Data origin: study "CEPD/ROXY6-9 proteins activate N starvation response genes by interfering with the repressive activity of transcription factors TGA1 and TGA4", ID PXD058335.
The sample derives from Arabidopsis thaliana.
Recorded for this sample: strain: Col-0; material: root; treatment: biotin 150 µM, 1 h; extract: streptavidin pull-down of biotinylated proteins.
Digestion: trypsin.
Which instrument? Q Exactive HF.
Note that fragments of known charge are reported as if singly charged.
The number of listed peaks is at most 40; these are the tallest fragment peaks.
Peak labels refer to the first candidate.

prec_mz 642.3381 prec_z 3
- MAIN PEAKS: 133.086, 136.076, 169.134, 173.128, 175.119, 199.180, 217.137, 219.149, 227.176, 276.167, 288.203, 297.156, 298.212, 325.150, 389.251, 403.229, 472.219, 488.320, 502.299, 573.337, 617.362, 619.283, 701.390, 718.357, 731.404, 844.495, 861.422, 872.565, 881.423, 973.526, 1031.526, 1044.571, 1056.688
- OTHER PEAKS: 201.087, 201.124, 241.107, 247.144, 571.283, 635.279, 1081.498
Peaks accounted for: imm(Y) 136.076 | y1 175.119 | internal AE 201.087 | a2 219.149 | b2 247.144 | y2 276.167 | internal VAD[-18.0106]G 325.150 | y3 389.251 | b5 472.219 | y4 488.320 | b6 571.283 | y5 617.362 | b7 718.357 | y6 731.404 | y7 844.495 | b8 881.423 | y8 973.526 | y9 1044.571 | b10 1081.498
Sequences that fit: {"FVAD[-18.0106]GVFYAELNEVLTR": "85%"}
PTMs: dehydration on D4 | Calculated mass: 1923.9731 Da | Intensity explained: 54% | Backbone bonds with an ion: 13 of 16 | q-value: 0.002